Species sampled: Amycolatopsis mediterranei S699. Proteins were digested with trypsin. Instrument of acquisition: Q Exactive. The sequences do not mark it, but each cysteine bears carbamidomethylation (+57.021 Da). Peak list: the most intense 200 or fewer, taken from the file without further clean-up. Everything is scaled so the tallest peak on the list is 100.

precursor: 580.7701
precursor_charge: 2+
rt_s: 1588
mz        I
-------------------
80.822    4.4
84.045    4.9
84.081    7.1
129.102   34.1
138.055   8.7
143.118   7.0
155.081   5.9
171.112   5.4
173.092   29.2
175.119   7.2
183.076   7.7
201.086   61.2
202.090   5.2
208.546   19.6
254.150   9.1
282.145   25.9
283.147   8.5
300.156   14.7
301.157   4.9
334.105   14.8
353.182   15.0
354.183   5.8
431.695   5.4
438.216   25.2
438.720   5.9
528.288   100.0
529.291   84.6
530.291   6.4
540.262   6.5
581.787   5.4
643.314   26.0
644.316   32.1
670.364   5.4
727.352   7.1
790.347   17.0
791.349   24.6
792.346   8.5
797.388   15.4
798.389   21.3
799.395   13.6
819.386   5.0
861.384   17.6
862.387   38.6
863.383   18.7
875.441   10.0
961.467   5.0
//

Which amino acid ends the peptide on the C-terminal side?
Arginine [R].

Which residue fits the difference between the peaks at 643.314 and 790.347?
With a residue mass of 147.035, methionine (M) with oxidation matches the gap of 147.033.

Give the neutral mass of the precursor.
1159.526 Da [(m/z − 1.00728) × 2].

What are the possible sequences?
1. EAVAM(ox)DPQQR 0.99

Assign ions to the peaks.
84.045 is imm. E-H2O, 143.118 is AV-CO internal, 171.112 is AV internal, 173.092 is a2, 175.119 is y1, 183.076 is b2-H2O, 201.086 is b2, 202.090 is b2 isotope, 282.145 is b3-H2O, 283.147 is b3-H2O isotope, 300.156 is b3, 301.157 is b3 isotope, 334.105 is AM(ox)D internal, 353.182 is b4-H2O, 354.183 is b4-H2O isotope, 528.288 is y4, 643.314 is y5, 790.347 is y6, 797.388 is y7-CH4SO, 861.384 is y7

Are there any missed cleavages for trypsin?
None.

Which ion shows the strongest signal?
m/z 528.288 = y4; the last 4 residues (PQQR), charge 1+.